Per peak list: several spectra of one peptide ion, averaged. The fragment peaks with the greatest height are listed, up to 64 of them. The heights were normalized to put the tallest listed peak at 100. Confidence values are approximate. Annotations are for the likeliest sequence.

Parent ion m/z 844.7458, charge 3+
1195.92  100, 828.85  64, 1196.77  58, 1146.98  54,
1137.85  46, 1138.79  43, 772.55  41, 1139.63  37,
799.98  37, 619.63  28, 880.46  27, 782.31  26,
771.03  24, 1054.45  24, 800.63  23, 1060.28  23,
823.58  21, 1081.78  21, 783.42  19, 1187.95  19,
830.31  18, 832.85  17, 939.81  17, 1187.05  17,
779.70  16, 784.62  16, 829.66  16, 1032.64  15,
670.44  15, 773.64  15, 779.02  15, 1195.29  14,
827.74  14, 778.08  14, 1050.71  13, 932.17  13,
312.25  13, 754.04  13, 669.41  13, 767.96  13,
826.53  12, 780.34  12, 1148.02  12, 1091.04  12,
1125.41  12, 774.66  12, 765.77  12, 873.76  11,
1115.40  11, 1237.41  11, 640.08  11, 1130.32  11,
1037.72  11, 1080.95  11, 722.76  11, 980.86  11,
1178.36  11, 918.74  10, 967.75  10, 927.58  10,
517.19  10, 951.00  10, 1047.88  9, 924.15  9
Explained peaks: 312.25 y2 +HK[Dimethyl], 880.46 y7, 967.75 y17²⁺, 1195.92 y22²⁺, 927.58 b10, 1146.98 y22-H3PO4²⁺, 778.08 b16-H3PO4²⁺, 670.44 b7 or y5, 826.53 b17-H3PO4²⁺ or y15-H3PO4²⁺, 932.17 y16²⁺ or b18²⁺
Proposed peptide: [Dimethyl]-ILSGQ[Deamidated]AAIGSETVQTS[Phospho]PIENDHK[Dimethyl], probability 55%; [Dimethyl]-ILSGQ[Deamidated]AAIGSET[Phospho]VQTSPIENDHK[Dimethyl], probability 20%; [Dimethyl]-ILSGQ[Deamidated]AAIGS[Phospho]ETVQTSPIENDHK[Dimethyl], probability 15%; [Dimethyl]-ILSGQ[Deamidated]AAIGSETVQT[Phospho]SPIENDHK[Dimethyl], probability 10%
Localization is not certain.
From protein: RNA-binding motif protein 25 (RBM25, Q8VY15)
Organism: Arabidopsis thaliana

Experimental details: The origin of the sample is Arabidopsis thaliana. MS2 fragmentation method: CID. Fragments were measured at unit resolution, so match them within 0.5 m/z.